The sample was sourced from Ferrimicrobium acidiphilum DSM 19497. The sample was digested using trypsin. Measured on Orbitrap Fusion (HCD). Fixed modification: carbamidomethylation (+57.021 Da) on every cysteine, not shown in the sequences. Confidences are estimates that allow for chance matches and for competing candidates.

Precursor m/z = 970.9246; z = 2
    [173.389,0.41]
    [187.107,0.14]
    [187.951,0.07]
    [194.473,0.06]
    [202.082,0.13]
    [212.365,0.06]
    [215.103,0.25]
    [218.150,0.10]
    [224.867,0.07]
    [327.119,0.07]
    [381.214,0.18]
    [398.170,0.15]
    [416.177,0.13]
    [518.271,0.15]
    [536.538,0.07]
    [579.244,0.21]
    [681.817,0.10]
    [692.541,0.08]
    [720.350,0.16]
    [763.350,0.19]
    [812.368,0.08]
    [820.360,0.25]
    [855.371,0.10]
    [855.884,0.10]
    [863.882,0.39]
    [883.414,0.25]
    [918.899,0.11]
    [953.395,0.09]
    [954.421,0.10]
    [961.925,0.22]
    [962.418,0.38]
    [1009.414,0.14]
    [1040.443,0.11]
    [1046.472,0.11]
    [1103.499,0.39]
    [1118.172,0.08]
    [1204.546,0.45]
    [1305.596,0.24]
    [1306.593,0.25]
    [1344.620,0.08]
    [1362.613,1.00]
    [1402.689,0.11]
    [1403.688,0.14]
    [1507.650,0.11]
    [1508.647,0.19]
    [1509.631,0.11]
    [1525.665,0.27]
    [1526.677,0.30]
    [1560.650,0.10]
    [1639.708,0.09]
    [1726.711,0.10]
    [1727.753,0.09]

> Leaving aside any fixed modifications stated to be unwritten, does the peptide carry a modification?
Modified: yes (oxidation on W12).

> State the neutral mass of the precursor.
Subtract 1.00728 from the m/z and multiply the result by 2: 1939.835 Da.

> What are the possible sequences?
DVSNYGTTGYYW[Oxidation]HYAK, probable, 90%

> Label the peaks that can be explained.
a2+ (187.107); int. SN (202.082); b2+ (215.103); y2+ (218.150); y3+ (381.214); b4-H2O+ (398.170); b4+ (416.177); y4+ (518.271); b5+ (579.244); y11++ (681.817); y5+ (720.350); y12++ (763.350); y13++ (820.360); y14-NH3++ (855.371); y14++ (863.882); y6+ (883.414); parent-H2O++ (961.925); parent-NH3++ (962.418); b10-H2O+ (1040.443); y7+ (1046.472); y8+ (1103.499); y9+ (1204.546); y10+ (1305.596); y10+ iso1 (1306.593); y11-H2O+ (1344.620); y11+ (1362.613); y12-H2O+ (1507.650); y12-NH3+ (1508.647); y12+ (1525.665); y12+ iso1 (1526.677); b13+ (1560.650); y13+ (1639.708)

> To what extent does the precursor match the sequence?
Theoretical m/z = 970.9261, thus error = -1.6 ppm.

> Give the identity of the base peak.
Assignment for m/z 1362.613: y11+, i.e. the last 11 residues (GTTGYYWHYAK), charge 1+.

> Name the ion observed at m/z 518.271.
m/z 518.271 represents y4+, namely the last 4 residues (HYAK), charge 1+.